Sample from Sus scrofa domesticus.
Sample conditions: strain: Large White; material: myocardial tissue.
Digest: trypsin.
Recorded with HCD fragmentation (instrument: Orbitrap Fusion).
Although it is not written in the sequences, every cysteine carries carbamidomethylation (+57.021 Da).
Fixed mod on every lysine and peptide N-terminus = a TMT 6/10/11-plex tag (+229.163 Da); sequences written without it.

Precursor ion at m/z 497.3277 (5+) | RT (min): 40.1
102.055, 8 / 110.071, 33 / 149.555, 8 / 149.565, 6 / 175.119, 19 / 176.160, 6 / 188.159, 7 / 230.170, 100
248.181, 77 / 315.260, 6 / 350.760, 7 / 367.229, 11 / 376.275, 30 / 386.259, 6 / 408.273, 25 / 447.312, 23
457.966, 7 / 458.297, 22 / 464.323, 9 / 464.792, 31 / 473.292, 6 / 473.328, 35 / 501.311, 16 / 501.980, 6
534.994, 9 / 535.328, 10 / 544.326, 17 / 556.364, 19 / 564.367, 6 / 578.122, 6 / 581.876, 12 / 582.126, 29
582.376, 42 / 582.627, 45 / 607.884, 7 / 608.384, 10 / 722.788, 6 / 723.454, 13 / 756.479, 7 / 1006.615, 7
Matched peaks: 376.275: y1 +K, 473.328: y2 +P, 464.323: y4(2+) +PK, 556.364: y6(2+) +PS, 350.760: b2(2+) +IK, 408.273: b3(2+) +D, 457.966: b6(3+) +AQK, 315.260: a1, 230.170: whole tag
Leading candidate: IKDAQKPSPKPK - 99%
Modified residues: only the fixed ones
Calculated monoisotopic mass: 2481.6021 Da
Precursor error: +0.0 ppm
Bond coverage: 6 of 11
Neutral mass: 2481.602 Da